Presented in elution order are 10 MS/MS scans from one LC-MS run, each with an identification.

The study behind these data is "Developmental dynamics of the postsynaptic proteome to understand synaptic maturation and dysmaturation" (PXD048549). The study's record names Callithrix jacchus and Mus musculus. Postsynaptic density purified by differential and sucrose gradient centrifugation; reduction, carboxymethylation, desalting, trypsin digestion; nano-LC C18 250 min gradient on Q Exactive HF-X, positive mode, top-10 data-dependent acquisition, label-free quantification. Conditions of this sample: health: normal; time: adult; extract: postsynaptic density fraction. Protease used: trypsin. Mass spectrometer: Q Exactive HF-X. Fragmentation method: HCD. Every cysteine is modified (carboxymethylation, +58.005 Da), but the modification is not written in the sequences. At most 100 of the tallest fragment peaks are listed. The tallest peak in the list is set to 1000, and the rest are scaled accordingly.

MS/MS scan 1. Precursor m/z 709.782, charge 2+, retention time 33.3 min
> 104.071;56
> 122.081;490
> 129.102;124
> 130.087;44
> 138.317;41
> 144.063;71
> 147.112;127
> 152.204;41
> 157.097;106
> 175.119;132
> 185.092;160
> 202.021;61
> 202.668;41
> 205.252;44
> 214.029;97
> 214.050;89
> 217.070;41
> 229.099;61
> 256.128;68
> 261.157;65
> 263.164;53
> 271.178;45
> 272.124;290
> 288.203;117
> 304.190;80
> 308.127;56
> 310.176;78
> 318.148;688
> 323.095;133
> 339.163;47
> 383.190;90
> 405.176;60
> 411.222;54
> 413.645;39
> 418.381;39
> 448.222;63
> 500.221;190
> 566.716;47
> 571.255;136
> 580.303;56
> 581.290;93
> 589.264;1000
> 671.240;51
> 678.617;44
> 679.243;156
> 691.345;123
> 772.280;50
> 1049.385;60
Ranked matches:
1. SPANYNTCTTCK 0.90
Modified residues: only the fixed ones
Explained intensity: 14%
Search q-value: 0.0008
Protein match: Bassoon presynaptic cytomatrix protein (BSN, F6T4B8)
Organism: Callithrix jacchus
Observed mass: 1417.549 Da
Residues whose order the peaks leave open: S1-P2, Y5-N6, C8-T10
Labelled peaks: {"185.092": "b2", "147.112": "y1", "129.102": "y1-H2O", "157.097": "a2", "256.128": "b3", "1049.385": "y8", "308.127": "y2", "671.240": "y5", "772.280": "y6", "130.087": "y1-NH3"}

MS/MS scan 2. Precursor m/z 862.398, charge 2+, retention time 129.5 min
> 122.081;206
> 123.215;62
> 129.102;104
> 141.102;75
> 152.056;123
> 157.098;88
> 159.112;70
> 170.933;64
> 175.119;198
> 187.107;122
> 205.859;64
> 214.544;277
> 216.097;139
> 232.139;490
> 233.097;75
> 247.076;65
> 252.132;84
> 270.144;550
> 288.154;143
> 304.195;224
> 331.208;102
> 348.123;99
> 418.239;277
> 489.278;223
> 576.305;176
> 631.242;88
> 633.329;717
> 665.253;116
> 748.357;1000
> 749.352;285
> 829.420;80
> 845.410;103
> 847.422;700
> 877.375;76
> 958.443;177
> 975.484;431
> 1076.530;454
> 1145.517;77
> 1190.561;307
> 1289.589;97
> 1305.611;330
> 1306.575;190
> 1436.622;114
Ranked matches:
1. VSTMDNTQVDGSASVGR 0.99
Modified residues: none
Explained intensity: 75%
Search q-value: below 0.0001
Protein match: Erythrocyte membrane protein band 4.1 like 1 (EPB41L1, F7GAZ8)
Organism: Callithrix jacchus
Observed mass: 1722.781 Da
Residues whose order the peaks leave open: V1-S2
Labelled peaks: {"748.357": "y8", "633.329": "y7", "847.422": "y9", "270.144": "b3-H2O", "232.139": "y2", "1076.530": "y11", "975.484": "y10", "1305.611": "y13", "1190.561": "y12", "418.239": "y4", "489.278": "y5", "175.119": "y1", "576.305": "y6", "288.154": "b3", "216.097": "internal NT", "187.107": "b2", "129.102": "internal VG-CO", "331.208": "y3", "348.123": "internal TMD", "631.242": "b6-NH3", "157.098": "internal VG", "829.420": "y9-H2O", "877.375": "b8", "233.097": "internal TM", "159.112": "a2", "247.076": "internal MD"}

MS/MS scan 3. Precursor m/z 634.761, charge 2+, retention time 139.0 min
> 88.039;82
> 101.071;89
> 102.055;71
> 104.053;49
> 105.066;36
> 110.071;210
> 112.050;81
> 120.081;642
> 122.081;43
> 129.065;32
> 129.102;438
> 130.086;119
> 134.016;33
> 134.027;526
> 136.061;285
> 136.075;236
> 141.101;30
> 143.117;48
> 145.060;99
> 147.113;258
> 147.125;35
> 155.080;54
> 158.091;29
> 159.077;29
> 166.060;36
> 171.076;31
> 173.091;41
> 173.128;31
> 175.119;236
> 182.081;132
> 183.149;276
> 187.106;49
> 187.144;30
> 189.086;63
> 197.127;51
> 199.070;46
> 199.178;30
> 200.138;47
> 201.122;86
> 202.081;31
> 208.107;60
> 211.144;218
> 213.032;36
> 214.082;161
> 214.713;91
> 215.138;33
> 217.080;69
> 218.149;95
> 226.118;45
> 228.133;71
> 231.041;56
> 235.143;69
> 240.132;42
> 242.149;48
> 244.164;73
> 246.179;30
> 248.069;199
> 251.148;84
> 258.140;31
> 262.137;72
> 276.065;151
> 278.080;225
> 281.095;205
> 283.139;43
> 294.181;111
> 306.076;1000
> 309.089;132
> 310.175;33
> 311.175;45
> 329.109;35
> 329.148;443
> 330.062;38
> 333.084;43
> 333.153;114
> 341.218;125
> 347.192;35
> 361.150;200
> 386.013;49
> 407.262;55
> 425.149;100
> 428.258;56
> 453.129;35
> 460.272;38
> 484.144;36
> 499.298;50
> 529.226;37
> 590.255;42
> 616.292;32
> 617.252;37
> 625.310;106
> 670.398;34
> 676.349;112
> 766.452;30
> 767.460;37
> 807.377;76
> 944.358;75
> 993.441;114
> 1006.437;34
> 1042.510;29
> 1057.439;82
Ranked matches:
1. NCGEMSEIEAK 0.90
Modified residues: only the fixed ones
Explained intensity: 18%
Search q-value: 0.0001
Observed mass: 1267.507 Da
Residues whose order the peaks leave open: N1-C2, S6-E7
Labelled peaks: {"129.102": "y1-H2O", "147.113": "y1", "248.069": "a2", "276.065": "b2", "130.086": "y1-NH3", "993.441": "y9", "676.349": "y6", "218.149": "y2", "201.122": "y2-NH3", "807.377": "y7", "102.055": "E immonium", "104.053": "M immonium", "200.138": "y2-H2O", "333.084": "b3", "460.272": "y4", "347.192": "y3"}

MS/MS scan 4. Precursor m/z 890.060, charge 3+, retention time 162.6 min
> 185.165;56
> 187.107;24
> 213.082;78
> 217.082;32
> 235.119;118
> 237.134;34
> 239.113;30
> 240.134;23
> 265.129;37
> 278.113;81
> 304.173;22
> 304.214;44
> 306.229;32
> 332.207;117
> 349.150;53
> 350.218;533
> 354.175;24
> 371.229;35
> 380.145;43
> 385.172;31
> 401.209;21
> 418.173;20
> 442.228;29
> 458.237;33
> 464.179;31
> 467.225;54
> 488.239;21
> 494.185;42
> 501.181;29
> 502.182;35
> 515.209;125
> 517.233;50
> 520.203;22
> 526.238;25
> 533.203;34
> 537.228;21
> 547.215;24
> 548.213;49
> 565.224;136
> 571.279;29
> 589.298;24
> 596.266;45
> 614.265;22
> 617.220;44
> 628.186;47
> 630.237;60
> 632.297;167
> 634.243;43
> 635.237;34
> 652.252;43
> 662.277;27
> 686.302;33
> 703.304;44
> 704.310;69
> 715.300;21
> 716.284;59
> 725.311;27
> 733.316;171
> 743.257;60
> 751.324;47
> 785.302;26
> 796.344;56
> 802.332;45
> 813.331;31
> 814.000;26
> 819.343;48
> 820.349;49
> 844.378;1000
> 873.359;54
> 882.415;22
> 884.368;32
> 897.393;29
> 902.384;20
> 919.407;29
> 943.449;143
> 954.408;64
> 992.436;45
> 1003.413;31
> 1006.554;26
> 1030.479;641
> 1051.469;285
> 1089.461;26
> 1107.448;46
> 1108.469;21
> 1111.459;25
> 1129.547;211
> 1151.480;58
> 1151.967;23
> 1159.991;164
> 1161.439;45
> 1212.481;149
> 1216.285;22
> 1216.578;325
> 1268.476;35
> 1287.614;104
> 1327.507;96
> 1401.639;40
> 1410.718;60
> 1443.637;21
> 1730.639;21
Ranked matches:
1. LVHPTDKFCNKDCPGTAEEYER 0.99
Modified residues: only the fixed ones
Explained intensity: 26%
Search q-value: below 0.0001
Observed mass: 2667.158 Da
Residues whose order the peaks leave open: L1-V2, T5-D6, K7-F8, C9-K11, Y20-R22
Labelled peaks: {"350.218": "b3", "1051.469": "y9", "1159.991": "y19²⁺", "1212.481": "y10", "332.207": "b3-H2O", "1327.507": "y11", "954.408": "y8", "1151.480": "y19-NH3²⁺", "796.344": "y6", "185.165": "a2", "467.225": "y3", "517.233": "y9-H2O²⁺", "819.343": "y20³⁺", "596.266": "y4", "1003.413": "y16²⁺", "897.393": "y7", "442.228": "internal PTDK", "725.311": "y5", "1111.459": "y18²⁺", "526.238": "y9²⁺", "589.298": "internal PTDKF", "1730.639": "y14"}
Likely interfering peptide: TDYNASVSVPDSSGPER/2 at m/z 890.91, with b2 217.082, b3 380.145, y4 458.237, b4 494.185, b5 565.224, y6 632.297, b6 652.252, b7 751.324, y8 844.378, y9 943.449, y10 1030.479, y11 1129.547, y12 1216.578, y13 1287.614

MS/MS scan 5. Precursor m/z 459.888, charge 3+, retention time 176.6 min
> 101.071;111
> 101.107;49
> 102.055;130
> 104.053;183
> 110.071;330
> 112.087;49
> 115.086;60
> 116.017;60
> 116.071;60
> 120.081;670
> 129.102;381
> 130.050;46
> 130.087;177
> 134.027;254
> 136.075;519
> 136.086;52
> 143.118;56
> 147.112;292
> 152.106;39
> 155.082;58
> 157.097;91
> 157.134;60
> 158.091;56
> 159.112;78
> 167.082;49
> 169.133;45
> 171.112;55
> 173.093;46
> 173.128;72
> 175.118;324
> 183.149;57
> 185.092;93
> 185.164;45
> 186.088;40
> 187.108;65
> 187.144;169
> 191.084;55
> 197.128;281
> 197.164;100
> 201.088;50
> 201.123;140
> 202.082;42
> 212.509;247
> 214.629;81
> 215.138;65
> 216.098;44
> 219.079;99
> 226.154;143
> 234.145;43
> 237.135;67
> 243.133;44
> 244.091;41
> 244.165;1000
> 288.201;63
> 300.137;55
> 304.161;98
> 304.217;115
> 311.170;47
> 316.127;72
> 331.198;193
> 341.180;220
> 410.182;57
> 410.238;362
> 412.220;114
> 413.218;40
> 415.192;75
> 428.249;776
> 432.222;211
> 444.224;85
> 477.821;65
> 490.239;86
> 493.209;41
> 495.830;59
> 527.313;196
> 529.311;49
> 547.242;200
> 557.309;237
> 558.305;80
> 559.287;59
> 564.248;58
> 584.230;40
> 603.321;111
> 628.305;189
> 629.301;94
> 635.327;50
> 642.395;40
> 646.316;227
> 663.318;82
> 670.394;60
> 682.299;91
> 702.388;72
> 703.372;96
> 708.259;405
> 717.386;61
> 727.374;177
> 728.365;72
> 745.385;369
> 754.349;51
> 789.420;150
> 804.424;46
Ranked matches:
1. KWELICDQER 0.90
Modified residues: only the fixed ones
Explained intensity: 16%
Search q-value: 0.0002
Observed mass: 1376.642 Da
Residues whose order the peaks leave open: K1-E3
Labelled peaks: {"708.259": "y5", "175.118": "y1", "557.309": "b4", "432.222": "y3", "547.242": "y4", "102.055": "E immonium", "101.071": "Q immonium", "304.161": "y2", "444.224": "b3", "415.192": "y3-NH3", "670.394": "b5", "158.091": "y1-NH3", "101.107": "a1", "529.311": "a4", "112.087": "R-NH3 immonium", "642.395": "a5"}

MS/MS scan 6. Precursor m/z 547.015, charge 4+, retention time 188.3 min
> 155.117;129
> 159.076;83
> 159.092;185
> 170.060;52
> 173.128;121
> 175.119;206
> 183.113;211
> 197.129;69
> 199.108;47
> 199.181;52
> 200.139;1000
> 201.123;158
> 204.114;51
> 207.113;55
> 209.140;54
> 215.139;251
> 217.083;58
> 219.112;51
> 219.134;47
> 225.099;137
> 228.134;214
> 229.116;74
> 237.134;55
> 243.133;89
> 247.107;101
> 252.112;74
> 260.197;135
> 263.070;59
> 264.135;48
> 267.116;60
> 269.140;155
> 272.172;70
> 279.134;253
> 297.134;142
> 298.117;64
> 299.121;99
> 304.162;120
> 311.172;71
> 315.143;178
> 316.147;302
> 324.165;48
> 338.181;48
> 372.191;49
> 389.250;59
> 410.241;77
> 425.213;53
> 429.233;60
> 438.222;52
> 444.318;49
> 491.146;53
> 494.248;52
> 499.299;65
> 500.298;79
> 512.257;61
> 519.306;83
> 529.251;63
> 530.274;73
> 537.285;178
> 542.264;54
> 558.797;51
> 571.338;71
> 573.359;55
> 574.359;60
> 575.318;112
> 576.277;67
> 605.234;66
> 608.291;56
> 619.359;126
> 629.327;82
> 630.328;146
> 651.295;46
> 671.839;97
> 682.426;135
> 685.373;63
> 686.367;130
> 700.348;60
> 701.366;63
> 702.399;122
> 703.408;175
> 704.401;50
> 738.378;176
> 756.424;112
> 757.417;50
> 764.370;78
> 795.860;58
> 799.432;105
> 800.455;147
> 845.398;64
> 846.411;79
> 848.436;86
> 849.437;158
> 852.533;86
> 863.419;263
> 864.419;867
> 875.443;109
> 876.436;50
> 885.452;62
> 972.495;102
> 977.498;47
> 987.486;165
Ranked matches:
1. ASISHVTCIDQSEHTMVLR 0.90
Modified residues: only the fixed ones
Explained intensity: 9%
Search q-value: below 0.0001
Protein match: C2CD2 like (C2CD2L, F7CCV7)
Organism: Callithrix jacchus
Observed mass: 2184.031 Da
Residues whose order the peaks leave open: A1-S2, I3-H5, T7-I9, D10-Q11, T15-L18
Labelled peaks: {"175.119": "y1", "619.359": "y5", "756.424": "y6", "972.495": "y8", "159.076": "b2", "500.298": "y4-H2O", "845.398": "y14²⁺", "885.452": "y7", "795.860": "y13²⁺", "608.291": "y10²⁺", "542.264": "y9-NH3²⁺"}

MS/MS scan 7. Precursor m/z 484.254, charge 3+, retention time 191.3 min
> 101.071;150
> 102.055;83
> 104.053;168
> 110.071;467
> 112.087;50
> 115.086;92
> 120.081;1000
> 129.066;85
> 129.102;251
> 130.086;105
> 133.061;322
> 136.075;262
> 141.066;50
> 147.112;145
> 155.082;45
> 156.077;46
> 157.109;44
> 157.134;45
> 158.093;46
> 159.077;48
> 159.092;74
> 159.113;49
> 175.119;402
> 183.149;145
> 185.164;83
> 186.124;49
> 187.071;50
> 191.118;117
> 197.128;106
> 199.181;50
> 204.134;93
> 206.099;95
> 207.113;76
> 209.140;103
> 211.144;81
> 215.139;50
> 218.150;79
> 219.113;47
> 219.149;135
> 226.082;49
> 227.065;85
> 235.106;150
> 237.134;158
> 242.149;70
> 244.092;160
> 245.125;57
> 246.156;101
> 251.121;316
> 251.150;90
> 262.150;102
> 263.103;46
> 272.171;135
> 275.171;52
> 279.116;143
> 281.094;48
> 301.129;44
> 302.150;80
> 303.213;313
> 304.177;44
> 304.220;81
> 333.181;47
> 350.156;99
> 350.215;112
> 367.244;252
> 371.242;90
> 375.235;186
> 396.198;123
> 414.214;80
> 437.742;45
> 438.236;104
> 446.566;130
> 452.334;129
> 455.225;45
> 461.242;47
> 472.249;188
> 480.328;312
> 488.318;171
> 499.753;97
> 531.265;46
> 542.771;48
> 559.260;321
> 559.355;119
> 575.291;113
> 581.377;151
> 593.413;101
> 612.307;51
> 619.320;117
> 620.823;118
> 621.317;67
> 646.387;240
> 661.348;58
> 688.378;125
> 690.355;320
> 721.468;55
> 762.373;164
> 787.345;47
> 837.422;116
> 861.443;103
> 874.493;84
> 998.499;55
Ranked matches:
1. EAGRYPMSALLSR 0.99
Modified residues: none
Explained intensity: 20%
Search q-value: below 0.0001
Protein match: Reticulon (RTN3, F6XMV5)
Organism: Callithrix jacchus
Observed mass: 1449.740 Da
Residues whose order the peaks leave open: A2-Y5, P6-M7
Labelled peaks: {"175.119": "y1", "559.260": "b5-H2O", "136.075": "Y immonium", "646.387": "y6", "375.235": "y3", "488.318": "y4", "104.053": "M immonium", "396.198": "b4-H2O", "559.355": "y5", "262.150": "y2", "102.055": "a1", "661.348": "y12²⁺", "245.125": "y2-NH3", "112.087": "R-NH3 immonium", "158.093": "y1-NH3", "437.742": "y8²⁺", "157.109": "y1-H2O"}
Likely interfering peptide: RPLILQLVHVSQEDKR/4 at m/z 483.54, with y2 303.213, b3 367.244, b4 480.328, b5 593.413, b6 721.468, y6 762.373, y7 861.443, y8 998.499

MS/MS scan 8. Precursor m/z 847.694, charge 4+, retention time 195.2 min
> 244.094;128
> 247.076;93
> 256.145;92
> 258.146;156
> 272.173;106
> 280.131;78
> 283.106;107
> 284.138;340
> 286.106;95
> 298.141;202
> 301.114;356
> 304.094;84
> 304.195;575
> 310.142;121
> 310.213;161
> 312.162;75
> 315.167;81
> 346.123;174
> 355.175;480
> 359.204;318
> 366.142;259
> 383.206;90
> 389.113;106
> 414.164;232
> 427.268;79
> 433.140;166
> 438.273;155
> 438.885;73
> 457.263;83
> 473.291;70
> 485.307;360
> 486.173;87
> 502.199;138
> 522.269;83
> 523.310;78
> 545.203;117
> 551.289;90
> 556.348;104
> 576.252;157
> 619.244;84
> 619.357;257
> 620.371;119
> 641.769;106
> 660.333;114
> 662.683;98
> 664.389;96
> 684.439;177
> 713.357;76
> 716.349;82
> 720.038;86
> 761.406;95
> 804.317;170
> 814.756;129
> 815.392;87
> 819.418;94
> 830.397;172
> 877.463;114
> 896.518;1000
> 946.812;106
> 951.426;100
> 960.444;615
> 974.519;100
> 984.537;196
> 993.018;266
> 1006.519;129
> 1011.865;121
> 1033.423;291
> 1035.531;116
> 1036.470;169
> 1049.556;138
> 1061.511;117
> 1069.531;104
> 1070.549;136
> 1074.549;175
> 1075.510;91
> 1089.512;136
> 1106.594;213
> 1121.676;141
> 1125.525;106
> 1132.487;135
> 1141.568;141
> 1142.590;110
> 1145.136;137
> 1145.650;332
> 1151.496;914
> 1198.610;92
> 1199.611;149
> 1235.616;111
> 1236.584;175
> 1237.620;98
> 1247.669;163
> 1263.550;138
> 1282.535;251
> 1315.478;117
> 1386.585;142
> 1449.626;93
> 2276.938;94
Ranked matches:
1. APWPVLQSINPAEPHKECPNPKPDKAPLQK 0.90
Modified residues: only the fixed ones
Explained intensity: 28%
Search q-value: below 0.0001
Protein match: Semaphorin-7A (SEMA7A, U3NLN1)
Organism: Callithrix jacchus
Observed mass: 3386.747 Da
Residues whose order the peaks leave open: A1-W3, P4-V5, Q7-I9, P11-E13, P14-H15, K16-N20, P21-K22, P23-D24, P27-K30
Labelled peaks: {"896.518": "y8", "355.175": "b3", "485.307": "y4", "993.018": "y17²⁺", "1106.594": "b10", "298.141": "internal PAE", "684.439": "y6", "310.213": "internal PVL", "258.146": "y2-NH3", "438.273": "internal PVLQ", "1121.676": "y10", "1141.568": "y20²⁺", "1011.865": "y27³⁺", "1125.525": "b20-NH3²⁺", "556.348": "y5", "1237.620": "b22-H2O²⁺", "664.389": "b6", "761.406": "y20³⁺", "819.418": "b15²⁺", "1198.610": "y21²⁺", "383.206": "internal WPV", "551.289": "b5", "315.167": "internal SIN", "280.131": "internal PAE-H2O"}

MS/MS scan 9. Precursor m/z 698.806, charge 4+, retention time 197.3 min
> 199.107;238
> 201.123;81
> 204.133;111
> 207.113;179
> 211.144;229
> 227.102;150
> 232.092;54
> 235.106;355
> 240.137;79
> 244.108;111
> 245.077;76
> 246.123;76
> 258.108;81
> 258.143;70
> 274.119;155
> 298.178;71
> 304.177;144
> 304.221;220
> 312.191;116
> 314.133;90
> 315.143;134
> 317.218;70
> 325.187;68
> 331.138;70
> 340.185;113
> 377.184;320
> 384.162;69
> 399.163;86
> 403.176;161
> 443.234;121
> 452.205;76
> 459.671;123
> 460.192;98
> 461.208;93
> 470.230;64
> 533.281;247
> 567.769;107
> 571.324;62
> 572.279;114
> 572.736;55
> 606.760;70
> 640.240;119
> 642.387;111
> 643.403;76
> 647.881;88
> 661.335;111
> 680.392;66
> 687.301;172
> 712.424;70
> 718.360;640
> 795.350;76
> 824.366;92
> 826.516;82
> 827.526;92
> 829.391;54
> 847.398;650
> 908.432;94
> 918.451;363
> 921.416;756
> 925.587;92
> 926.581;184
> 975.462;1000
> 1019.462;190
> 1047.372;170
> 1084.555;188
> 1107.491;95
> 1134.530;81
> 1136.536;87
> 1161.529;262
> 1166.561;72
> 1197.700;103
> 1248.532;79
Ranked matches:
1. HSYHDYDEPLEEGLWPHDEGGPGR 0.90
Modified residues: none
Explained intensity: 17%
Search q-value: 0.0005
Protein match: Bassoon presynaptic cytomatrix protein (BSN, F6T4B8)
Organism: Callithrix jacchus
Observed mass: 2791.195 Da
Residues whose order the peaks leave open: H1-D5, Y6-D7, P9-L14, G20-R24
Labelled peaks: {"921.416": "y9", "687.301": "y7", "1047.372": "b8", "459.671": "b7²⁺", "443.234": "y5", "640.240": "b5", "572.279": "y6", "1107.491": "y10", "461.208": "y9²⁺", "824.366": "y8", "452.205": "y9-H2O²⁺"}

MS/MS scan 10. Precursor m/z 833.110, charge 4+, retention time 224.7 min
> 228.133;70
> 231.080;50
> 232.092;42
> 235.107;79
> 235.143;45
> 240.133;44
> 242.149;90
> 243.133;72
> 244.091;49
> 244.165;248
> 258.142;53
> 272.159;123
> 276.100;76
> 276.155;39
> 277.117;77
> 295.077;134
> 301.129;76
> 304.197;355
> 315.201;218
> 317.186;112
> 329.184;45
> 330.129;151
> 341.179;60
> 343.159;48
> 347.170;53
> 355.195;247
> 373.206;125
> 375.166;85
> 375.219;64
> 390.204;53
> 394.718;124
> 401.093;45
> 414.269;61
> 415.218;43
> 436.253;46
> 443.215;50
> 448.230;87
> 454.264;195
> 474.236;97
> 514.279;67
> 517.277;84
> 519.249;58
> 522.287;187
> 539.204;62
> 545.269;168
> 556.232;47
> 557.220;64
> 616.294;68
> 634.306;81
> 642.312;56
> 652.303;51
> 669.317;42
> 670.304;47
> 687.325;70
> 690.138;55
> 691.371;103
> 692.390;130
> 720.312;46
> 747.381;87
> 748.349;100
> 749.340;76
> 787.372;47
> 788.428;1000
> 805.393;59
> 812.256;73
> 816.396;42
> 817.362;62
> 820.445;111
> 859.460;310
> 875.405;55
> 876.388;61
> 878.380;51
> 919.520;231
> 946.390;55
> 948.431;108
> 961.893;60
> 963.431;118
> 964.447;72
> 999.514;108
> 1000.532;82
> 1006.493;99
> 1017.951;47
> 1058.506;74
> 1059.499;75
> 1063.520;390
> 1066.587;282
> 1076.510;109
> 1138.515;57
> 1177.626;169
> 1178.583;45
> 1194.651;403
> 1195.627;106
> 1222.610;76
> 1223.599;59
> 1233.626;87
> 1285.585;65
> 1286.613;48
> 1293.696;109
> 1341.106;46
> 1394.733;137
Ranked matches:
1. M[Oxidation]M[Oxidation]LDQCLELQLFHRDCEQAENWMAAR 0.90
Modified residues: oxidation on M1 and oxidation on M2
Explained intensity: 7%
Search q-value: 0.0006
Protein match: Spectrin alpha chain, non-erythrocytic 1 (SPTAN1, F7AZ46)
Organism: Callithrix jacchus
Observed mass: 3328.411 Da
Residues whose order the peaks leave open: L3-C6, L7-E8, L9-Q10, L11-Q18, A19-E20, M23-R26
Labelled peaks: {"295.077": "b2", "948.431": "y8", "748.349": "y6", "448.230": "y4", "634.306": "y5", "812.256": "b6", "1138.515": "y18²⁺", "231.080": "b2-CH4SO", "1017.951": "y16²⁺"}